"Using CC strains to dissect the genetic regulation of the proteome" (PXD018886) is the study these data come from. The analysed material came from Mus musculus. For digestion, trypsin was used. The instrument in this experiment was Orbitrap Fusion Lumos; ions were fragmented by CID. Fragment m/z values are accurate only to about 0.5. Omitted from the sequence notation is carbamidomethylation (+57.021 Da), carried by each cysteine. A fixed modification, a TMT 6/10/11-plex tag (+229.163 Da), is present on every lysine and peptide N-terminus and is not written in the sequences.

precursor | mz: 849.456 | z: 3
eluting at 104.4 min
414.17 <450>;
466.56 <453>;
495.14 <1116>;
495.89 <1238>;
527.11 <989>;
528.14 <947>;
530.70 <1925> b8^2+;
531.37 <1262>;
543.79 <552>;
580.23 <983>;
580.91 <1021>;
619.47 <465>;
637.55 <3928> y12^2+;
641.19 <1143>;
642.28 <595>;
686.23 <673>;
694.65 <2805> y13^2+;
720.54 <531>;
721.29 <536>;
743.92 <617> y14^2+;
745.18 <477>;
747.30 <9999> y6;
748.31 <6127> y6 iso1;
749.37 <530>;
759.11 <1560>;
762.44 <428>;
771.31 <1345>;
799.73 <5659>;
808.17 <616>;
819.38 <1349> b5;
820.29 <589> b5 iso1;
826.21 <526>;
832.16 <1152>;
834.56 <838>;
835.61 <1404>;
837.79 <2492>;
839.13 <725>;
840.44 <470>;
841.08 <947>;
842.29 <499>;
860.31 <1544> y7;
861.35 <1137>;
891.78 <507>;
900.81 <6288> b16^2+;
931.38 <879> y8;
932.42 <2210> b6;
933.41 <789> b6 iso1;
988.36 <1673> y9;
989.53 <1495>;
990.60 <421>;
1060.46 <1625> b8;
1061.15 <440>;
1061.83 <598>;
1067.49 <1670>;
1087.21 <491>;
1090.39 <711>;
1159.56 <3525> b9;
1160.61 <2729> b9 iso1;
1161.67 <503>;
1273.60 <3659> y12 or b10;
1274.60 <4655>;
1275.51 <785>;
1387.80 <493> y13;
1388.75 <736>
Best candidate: EESLMLGAVNPSTGALPFQSLR (confidence 0.90)
Mods: only the fixed ones | Chemical formula: C109[13C]4H185N28[15N]O35S | Share of listed intensity explained: 53% | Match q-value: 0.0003 | Source protein: Guanidino acid hydrolase, mitochondrial (Agmat, A2AS89) | Species: Mus musculus | Measured neutral mass: 2545.346 Da